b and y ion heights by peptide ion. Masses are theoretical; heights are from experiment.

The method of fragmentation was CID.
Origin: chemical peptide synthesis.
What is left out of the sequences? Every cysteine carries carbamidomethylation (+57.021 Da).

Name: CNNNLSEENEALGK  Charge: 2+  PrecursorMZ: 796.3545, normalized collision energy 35
```text
275.08=0.080 [b2]
317.22=0.090 [y3]
388.26=0.140 [y4]
389.12=0.050 [b3]
445.22=0.020 [y8^2+]
503.17=0.070 [b4]
517.30=0.120 [y5]
545.27=0.020 [y10^2+]
602.30=0.010 [y11^2+]
616.25=0.210 [b5]
631.34=0.200 [y6]
659.32=0.030 [y12^2+]
703.28=0.230 [b6]
760.38=0.300 [y7]
832.33=0.030 [b7]
889.43=0.490 [y8]
961.37=0.030 [b8]
976.46=1.000 [y9]
1075.41=0.020 [b9]
1089.54=0.230 [y10]
1203.59=0.140 [y11]
1204.45=0.200 [b10]
1275.49=0.060 [b11]
1317.63=0.190 [y12]
1388.57=0.140 [b12]
1445.60=0.050 [b13]
```

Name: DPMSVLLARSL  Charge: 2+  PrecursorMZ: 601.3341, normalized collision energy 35
```text
213.09=0.034 [b2]
219.13=0.250 [y2]
344.13=0.102 [b3]
375.24=0.568 [y3]
386.26=0.034 [y7^2+]
429.77=0.023 [y8^2+]
431.16=0.136 [b4]
446.27=0.773 [y4]
492.27=1.000 [b9^2+]
495.29=0.057 [y9^2+]
530.23=0.239 [b5]
535.79=0.477 [b10^2+]
543.82=0.148 [y10^2+]
559.36=0.591 [y5]
643.31=0.443 [b6]
672.44=0.841 [y6]
756.40=0.545 [b7]
771.51=0.261 [y7]
827.43=0.398 [b8]
858.54=0.261 [y8]
983.53=0.727 [b9]
989.58=0.045 [y9]
1070.57=0.136 [b10]
```

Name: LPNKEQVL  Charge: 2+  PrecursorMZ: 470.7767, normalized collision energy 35
```text
211.14=0.050 [b2]
231.17=0.050 [y2]
291.67=0.010 [b5^2+]
325.19=0.010 [b3]
355.70=0.060 [b6^2+]
405.23=0.560 [b7^2+]
414.23=1.000 [y7^2+]
453.28=0.120 [b4]
582.32=0.030 [b5]
616.37=0.020 [y5]
710.38=0.110 [b6]
730.41=0.130 [y6]
809.45=0.110 [b7]
827.46=0.070 [y7]
```

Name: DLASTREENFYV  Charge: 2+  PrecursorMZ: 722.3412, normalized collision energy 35
```text
229.12=0.020 [b2]
281.15=0.210 [y2]
300.16=0.020 [b3]
387.19=0.020 [b4]
428.22=0.060 [y3]
488.24=0.020 [b5]
508.74=0.030 [b9^2+]
542.26=0.050 [y4]
572.77=0.010 [y9^2+]
582.27=0.470 [b10^2+]
608.29=0.070 [y10^2+]
644.34=0.060 [b6]
663.80=1.000 [b11^2+]
664.83=0.890 [y11^2+]
671.30=0.020 [y5]
773.38=0.040 [b7]
800.35=0.030 [y6]
902.42=0.140 [b8]
956.45=0.030 [y7]
1016.46=0.200 [b9]
1057.49=0.030 [y8]
1144.53=0.050 [y9]
1163.53=0.680 [b10]
1215.56=0.020 [y10]
1326.60=0.020 [b11]
```

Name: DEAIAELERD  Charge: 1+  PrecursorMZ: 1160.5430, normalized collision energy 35
```text
429.20=0.010 [b4]
532.27=0.090 [y4]
629.28=0.020 [b6]
732.35=0.020 [y6]
742.36=0.020 [b7]
845.44=0.010 [y7]
916.47=0.310 [y8]
1027.51=0.330 [b9]
1045.52=1.000 [y9]
```

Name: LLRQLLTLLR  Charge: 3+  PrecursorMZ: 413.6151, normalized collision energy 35
```text
227.18=0.052 [b2]
251.67=0.103 [y4^2+]
288.20=0.155 [y2]
308.21=0.052 [y5^2+]
312.71=0.155 [b5^2+]
369.26=0.586 [b6^2+]
383.28=0.034 [b3]
401.29=0.224 [y3]
419.78=0.034 [b7^2+]
476.32=0.069 [b8^2+]
502.33=1.000 [y4]
506.83=0.138 [y8^2+]
511.34=0.052 [b4]
563.38=0.069 [y9^2+]
615.42=0.103 [y5]
624.42=0.224 [b5]
737.50=0.069 [b6]
```